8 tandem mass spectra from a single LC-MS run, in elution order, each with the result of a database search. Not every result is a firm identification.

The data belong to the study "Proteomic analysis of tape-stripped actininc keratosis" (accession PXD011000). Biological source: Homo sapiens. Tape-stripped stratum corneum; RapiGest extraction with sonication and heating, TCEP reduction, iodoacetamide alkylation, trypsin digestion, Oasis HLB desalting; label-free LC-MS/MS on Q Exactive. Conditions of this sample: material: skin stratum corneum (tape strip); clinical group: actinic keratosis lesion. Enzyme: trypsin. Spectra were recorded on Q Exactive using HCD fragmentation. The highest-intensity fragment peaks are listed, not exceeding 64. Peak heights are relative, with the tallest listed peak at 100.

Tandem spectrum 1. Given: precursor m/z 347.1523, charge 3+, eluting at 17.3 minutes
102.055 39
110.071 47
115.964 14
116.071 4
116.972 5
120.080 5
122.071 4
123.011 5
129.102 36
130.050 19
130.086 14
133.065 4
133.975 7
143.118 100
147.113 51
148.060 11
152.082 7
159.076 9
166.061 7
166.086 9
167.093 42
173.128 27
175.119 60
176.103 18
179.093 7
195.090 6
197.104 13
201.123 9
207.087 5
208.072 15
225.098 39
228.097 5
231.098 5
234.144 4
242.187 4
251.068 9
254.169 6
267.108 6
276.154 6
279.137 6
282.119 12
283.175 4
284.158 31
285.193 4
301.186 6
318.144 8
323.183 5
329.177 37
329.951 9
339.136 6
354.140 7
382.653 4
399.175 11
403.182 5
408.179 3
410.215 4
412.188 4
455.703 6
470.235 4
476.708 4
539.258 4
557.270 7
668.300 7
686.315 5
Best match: SHEESH(cam)KE
Certainty: medium, 75%
Assigned peaks:
imm E 102.055
imm H 110.071
y1-H2O 130.050
y1 148.060
a2 197.104
b2-H2O 207.087
b2 225.098
y2 276.154
y4^2+ 279.137
y7^3+ 318.144
b3 354.140
b6^2+ 382.653
y6-H2O^2+ 399.175
y6^2+ 408.179
int SH(cam)K 410.215
y3 470.235
y7^2+ 476.708
y4-H2O 539.258
y4 557.270
y5-H2O 668.300
y5 686.315

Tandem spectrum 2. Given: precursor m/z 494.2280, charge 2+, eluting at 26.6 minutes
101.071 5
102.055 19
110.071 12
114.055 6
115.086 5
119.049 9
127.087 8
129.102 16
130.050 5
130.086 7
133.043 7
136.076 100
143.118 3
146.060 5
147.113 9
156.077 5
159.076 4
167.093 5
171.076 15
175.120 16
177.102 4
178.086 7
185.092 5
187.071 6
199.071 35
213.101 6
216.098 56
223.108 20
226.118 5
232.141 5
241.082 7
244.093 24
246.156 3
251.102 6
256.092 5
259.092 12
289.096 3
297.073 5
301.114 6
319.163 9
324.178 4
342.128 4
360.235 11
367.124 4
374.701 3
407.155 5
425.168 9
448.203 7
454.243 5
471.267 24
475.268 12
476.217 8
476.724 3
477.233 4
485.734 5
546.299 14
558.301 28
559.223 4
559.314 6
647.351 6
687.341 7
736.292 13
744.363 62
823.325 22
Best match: (cam)-GEGESPQAR
Certainty: low, 55%
Competing matches: GE(cam)GESPQAR - very low, 15%
Assigned peaks for the first candidate:
imm Q 101.071
imm E 102.055
y1 175.120
a2 216.098
b2 244.093
y2 246.156
b3 301.114
y4-NH3 454.243
y4 471.267
y5 558.301
y6 687.341
y7 744.363

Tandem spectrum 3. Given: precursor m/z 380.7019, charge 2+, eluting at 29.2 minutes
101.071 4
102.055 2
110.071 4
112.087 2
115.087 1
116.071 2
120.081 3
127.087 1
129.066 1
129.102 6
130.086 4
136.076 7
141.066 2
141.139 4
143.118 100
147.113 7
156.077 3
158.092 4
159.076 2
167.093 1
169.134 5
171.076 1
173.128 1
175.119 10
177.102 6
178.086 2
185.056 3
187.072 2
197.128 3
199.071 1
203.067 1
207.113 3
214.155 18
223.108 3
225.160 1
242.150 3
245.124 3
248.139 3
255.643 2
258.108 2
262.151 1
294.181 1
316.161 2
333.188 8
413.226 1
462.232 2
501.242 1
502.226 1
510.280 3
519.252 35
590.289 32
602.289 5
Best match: (cam)-IAGEASR
Certainty: fairly high, 85%
Molecular formula: C30H53N11O12
Mass error: +2.3 ppm
Assigned peaks:
int AG-CO 101.071
imm E 102.055
imm R-NH3 112.087
int AG 129.066
int AS-H2O 141.066
a1 143.118
y1-NH3 158.092
int AS 159.076
y1 175.119
int GE 187.072
a2 214.155
y4-NH3^2+ 223.108
b2 242.150
y2-NH3 245.124
int AGE 258.108
y2 262.151
y3-NH3 316.161
y3 333.188
y4 462.232
y5-H2O 501.242
y5-NH3 502.226
y5 519.252
y6 590.289

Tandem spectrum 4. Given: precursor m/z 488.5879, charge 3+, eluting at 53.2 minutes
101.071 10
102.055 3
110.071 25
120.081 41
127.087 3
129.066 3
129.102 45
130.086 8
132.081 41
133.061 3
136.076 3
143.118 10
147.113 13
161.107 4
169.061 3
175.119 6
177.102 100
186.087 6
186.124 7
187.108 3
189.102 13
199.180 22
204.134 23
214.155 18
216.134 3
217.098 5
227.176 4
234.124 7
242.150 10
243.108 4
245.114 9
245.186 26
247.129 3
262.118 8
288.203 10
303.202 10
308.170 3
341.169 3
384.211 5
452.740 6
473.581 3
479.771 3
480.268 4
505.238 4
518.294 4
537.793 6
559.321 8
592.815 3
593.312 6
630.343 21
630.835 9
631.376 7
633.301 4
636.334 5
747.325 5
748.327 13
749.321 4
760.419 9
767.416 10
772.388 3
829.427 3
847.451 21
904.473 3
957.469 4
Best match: (cam)-FGQGIHHAAGQVGK
Certainty: medium, 70%
Assigned peaks:
imm Q 101.071
imm H 110.071
imm F 120.081
int AG 129.066
y1-H2O 129.102
y1-NH3 130.086
y1 147.113
a1 177.102
int GQ 186.087
y2-H2O 186.124
y2-NH3 187.108
y2 204.134
y4^2+ 216.134
a2 234.124
int GQG 243.108
b2 262.118
y3 303.202
int GIH 308.170
y8^2+ 384.211
y9^2+ 452.740
y11^2+ 537.793
y6 559.321
y12-NH3^2+ 593.312
y8 767.416
y9 904.473

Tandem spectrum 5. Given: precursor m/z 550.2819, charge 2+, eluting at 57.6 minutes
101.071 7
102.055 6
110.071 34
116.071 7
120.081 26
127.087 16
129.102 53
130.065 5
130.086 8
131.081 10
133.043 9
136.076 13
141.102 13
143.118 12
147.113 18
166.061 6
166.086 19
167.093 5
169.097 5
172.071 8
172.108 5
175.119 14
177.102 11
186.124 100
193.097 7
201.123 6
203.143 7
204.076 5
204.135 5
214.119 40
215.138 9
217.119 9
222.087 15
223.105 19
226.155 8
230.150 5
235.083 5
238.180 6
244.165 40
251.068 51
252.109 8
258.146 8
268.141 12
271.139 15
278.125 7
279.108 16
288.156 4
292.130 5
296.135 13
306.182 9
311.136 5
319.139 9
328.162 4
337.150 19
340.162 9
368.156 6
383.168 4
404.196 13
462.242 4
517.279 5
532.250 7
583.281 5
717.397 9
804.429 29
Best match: (cam)-THSSLLC(cam)PK
Certainty: low, 45%
Competing matches: TH(cam)SSLLC(cam)PK - very low, 25%
Assigned peaks for the first candidate:
imm H 110.071
y1-H2O 129.102
y1-NH3 130.086
a1 131.081
imm C(cam) 133.043
y1 147.113
y2-H2O 226.155
y2 244.165
a2 268.141
b2-H2O 278.125
int SSL 288.156
b2 296.135
b3 383.168
y3 404.196
y8-H2O^2+ 462.242
y4 517.279
b5 583.281
y6 717.397
y7 804.429

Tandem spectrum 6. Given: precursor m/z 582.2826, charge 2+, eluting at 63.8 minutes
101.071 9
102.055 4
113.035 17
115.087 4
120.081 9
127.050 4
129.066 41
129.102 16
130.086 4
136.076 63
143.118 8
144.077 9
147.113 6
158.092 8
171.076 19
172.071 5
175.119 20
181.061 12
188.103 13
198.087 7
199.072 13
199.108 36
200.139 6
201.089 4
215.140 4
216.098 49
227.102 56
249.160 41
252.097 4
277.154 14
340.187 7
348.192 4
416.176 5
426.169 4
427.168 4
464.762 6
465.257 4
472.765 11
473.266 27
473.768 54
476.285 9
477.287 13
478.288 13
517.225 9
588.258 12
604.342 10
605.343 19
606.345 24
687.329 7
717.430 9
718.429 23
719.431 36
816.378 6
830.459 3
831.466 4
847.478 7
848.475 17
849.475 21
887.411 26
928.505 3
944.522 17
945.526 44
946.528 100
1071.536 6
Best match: YLAEVATGDD(-h2o)K
Certainty: low, 50%
Competing matches: YLAEVATGD(-h2o)DK - very low, 35%
Assigned peaks for the first candidate:
imm E 102.055
y1-H2O 129.102
y1-NH3 130.086
imm Y 136.076
y1 147.113
y2-NH3 227.102
a2 249.160
b2 277.154
b3 348.192
y4 416.176
y5 517.225
y6 588.258
y7 687.329
y8 816.378
y9 887.411

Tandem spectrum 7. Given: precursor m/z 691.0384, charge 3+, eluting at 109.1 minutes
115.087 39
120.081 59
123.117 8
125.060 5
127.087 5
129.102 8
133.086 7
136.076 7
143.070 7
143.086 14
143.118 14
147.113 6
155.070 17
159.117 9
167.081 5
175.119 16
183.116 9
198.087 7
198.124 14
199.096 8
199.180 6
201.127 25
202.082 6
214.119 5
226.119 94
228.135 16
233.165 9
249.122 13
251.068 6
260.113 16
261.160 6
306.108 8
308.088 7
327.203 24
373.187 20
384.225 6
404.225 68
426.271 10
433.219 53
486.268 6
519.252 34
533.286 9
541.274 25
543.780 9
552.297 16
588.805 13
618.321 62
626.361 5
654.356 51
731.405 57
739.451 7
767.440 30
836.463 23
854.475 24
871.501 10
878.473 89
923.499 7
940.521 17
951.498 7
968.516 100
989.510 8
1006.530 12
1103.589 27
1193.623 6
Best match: (cam)-RPTELLSNPQFIVDGATR
Certainty: very low, 35%
Competing matches: RPTE(cam)LLSNPQFIVDGATR - very low, 25%
Assigned peaks for the first candidate:
imm F 120.081
y1 175.119
int PQ-CO 198.124
int SN 202.082
int PQ 226.119
int FI-CO 233.165
int FI 261.160
int PQF 373.187
b6^2+ 384.225
y4 404.225
int PQFI 486.268
y5 519.252
b9^2+ 533.286
b4 541.274
y10-NH3^2+ 543.780
y10^2+ 552.297
b10-NH3^2+ 588.805
y6 618.321
a5 626.361
b5 654.356
y7 731.405
a6 739.451
b6 767.440
b7-H2O 836.463
b7 854.475
y8 878.473
a8 940.521
b8-NH3 951.498
b8 968.516
y9-NH3 989.510
y9 1006.530
y10 1103.589
b10 1193.623

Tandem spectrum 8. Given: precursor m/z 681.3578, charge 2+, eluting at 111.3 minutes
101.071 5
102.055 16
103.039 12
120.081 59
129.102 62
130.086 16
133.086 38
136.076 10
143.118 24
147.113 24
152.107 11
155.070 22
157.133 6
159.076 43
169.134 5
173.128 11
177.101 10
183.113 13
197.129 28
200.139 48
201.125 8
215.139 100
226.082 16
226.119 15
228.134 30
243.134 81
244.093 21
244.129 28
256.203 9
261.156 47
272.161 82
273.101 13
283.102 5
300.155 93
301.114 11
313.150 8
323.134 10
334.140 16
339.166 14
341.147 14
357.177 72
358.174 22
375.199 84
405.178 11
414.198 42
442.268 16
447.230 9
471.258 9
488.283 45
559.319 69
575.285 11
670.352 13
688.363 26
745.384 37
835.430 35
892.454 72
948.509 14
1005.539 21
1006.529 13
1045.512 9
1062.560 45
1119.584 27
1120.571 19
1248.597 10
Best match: (cam)-LENLFEALNNK
Certainty: low, 60%
Competing matches: LENLFE(cam)ALNNK - very low, 5%; LE(cam)NLFEALNNK - very low, 5%
Assigned peaks for the first candidate:
imm E 102.055
imm F 120.081
y1-H2O 129.102
y1-NH3 130.086
a1 143.118
y1 147.113
int NL-CO 200.139
int EN-H2O 226.082
int NL 228.134
int EN 244.093
y2-NH3 244.129
y2 261.156
a2 272.161
b2 300.155
int ENL-H2O 339.166
int ENL 357.177
y3-NH3 358.174
y3 375.199
b3 414.198
y4-NH3 471.258
y4 488.283
y5 559.319
y6-H2O 670.352
y6 688.363
y7 835.430
y8 948.509
y9 1062.560